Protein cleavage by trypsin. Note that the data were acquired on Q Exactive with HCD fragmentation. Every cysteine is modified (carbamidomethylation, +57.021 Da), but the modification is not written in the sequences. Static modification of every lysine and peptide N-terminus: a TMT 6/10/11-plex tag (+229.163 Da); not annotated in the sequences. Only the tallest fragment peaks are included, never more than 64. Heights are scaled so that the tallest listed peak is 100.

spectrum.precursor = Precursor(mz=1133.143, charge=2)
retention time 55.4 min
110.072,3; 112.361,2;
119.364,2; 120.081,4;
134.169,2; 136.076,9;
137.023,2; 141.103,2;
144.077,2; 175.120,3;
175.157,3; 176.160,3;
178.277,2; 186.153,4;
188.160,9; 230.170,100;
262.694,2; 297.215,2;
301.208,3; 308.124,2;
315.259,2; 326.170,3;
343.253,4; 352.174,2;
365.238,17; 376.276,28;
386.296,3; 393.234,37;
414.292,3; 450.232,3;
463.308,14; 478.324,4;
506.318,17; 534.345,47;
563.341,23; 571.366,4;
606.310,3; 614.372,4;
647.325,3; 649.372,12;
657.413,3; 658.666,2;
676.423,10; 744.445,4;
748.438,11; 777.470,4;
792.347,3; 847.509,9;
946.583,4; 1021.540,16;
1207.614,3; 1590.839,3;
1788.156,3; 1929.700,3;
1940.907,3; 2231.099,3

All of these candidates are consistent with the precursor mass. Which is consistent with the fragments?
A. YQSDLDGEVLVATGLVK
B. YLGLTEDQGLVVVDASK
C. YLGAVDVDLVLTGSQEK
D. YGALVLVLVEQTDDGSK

B - YLGLTEDQGLVVVDASK. The b and y ion matches total 2 for A, 13 for B, 4 for C and 4 for D.

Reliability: 99%
Fragment matches: 376.276 y1, 463.308 y2, 534.345 y3, 649.372 y4, 748.438 y5, 847.509 y6, 946.583 y7, 393.234 b1, 506.318 b2, 563.341 b3, 676.423 b4, 777.470 b5, 1021.540 b7, 365.238 a1, 478.324 a2, 136.076 imm Y, 230.170 cleaved tag